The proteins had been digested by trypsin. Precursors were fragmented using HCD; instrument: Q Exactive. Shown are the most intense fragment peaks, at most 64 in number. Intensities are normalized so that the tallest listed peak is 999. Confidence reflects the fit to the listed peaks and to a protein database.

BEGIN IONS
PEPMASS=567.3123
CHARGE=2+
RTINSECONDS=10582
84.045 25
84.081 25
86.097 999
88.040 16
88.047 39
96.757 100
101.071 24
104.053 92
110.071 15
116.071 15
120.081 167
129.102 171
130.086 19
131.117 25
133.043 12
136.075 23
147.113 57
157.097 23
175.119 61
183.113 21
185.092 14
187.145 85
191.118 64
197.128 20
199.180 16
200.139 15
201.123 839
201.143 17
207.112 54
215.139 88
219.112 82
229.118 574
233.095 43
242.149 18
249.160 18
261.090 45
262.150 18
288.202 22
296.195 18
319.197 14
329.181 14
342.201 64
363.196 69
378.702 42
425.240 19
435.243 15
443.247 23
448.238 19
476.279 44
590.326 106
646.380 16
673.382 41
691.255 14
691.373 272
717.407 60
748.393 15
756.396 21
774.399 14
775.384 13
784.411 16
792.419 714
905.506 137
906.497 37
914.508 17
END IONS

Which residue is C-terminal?
Arginine (R).

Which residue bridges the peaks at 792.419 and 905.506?
The gap is 113.087, which matches leucine or isoleucine (L/I), residue mass 113.084.

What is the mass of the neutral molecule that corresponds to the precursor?
Applying (m/z − 1.00728) × 2 yields 1132.610 Da.

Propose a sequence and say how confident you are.
DLITTNLTSR
Conf.: secure, 99%
Also possible: none

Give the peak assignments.
y(1)	175.119
y(2)	262.150
y(3)	363.196
y(4)	476.279
y(5)	590.326
y(6)	691.373
y(7)	792.419
y(8)	905.506
b(2)	229.118
b(3)	342.201
b(4)	443.247
y(7)-18	774.399
y(7)-17	775.384
b(4)-18	425.240
a(1)	88.040
a(2)	201.123
internal-IT-28	187.145
internal-IT-18	197.128
internal-IT	215.139
internal-TNL	329.181
imm. L/I	86.097
Likely also present: GVMEAVVEATK [z=2] - y(1) 147.113, b(2) 157.097, y(3) 319.197, y(4) 448.238, y(6) 646.380, y(7) 717.407